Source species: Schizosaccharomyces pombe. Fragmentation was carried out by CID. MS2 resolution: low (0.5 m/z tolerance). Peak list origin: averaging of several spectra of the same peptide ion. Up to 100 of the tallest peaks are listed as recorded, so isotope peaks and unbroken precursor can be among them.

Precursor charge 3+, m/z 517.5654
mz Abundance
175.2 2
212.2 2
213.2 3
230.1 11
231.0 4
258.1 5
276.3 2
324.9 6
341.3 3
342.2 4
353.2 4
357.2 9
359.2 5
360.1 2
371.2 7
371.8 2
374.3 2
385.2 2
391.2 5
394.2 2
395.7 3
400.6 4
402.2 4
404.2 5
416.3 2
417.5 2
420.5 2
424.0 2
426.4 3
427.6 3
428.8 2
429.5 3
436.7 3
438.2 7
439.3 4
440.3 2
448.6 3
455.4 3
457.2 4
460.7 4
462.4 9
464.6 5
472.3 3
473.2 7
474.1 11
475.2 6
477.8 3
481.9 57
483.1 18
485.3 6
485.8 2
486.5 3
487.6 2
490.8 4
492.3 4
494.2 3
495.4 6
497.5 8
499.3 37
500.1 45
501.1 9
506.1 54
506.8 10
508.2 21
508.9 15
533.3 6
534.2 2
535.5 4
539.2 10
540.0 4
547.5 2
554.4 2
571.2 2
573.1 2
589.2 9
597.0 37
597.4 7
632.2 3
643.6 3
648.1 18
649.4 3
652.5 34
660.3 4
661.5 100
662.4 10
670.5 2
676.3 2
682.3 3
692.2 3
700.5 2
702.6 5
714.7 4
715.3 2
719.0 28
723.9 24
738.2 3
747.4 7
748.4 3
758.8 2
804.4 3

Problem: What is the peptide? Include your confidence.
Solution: NDEDDSKVDESVAK, probability 99%

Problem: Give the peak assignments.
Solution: 230.1 b2 | 359.2 b3 | 404.2 y4 | 474.1 b4 | 481.9 y9(2+) | 533.3 y5 | 534.2 y5 M+1 | 539.2 y10(2+) | 589.2 b5 | 597.0 y11(2+) | 648.1 y6 or a6 | 652.5 y12-18(2+) | 661.5 y12(2+) | 719.0 y13(2+) | 747.4 y7 | 748.4 y7 M+1 | 804.4 b7

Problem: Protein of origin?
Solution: Protein transport protein sec31 (sec31, O13637), residues 482 to 495.

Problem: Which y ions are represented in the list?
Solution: y4, y5, y7, y9, y10, y11, y12 and y13.

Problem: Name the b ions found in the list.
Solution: b2, b3, b4, b5 and b7.

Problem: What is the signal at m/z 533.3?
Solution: Assignment for m/z 533.3: y5, i.e. the last 5 residues (ESVAK), charge 1+.